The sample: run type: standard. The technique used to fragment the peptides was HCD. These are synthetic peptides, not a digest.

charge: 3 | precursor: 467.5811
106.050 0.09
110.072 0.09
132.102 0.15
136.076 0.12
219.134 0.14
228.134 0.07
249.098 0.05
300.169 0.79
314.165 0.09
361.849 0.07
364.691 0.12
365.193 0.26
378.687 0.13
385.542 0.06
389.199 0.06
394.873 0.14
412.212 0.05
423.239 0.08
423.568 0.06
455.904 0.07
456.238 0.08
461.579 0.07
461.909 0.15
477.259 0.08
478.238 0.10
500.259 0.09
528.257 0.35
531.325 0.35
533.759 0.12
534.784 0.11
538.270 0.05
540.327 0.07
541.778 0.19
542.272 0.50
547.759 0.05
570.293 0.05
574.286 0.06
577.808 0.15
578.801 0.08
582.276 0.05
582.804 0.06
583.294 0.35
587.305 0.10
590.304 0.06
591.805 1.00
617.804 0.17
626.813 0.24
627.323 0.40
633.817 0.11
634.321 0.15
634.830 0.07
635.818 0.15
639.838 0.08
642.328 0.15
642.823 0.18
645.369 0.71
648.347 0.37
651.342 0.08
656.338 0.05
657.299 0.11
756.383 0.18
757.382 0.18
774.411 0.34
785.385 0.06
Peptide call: VQHYVENGRVIS
Estimated confidence: high
PTMs: none
Molecular formula: C61H97N19O19
Precursor mass error: +0.5 ppm
Share of listed intensity explained: 61%
Peak identities: 106.050 -> y1+, 110.072 -> immonium H, 136.076 -> immonium Y, 219.134 -> y2+, 228.134 -> b2+, 314.165 -> b5++, 365.193 -> b3+, 378.687 -> b6++, 461.579 -> parent-H2O+++, 461.909 -> parent-NH3+++, 500.259 -> a4+, 528.257 -> b4+, 531.325 -> y5+, 533.759 -> b9-NH3++, 542.272 -> b9++, 582.804 -> b10-H2O++, 583.294 -> b10-NH3++, 587.305 -> y10++, 591.805 -> b10++, 627.323 -> b5+, 639.838 -> b11-NH3++, 642.328 -> y11-H2O++, 642.823 -> y11-NH3++, 645.369 -> y6+, 648.347 -> b11++, 757.382 -> y7-NH3+, 774.411 -> y7+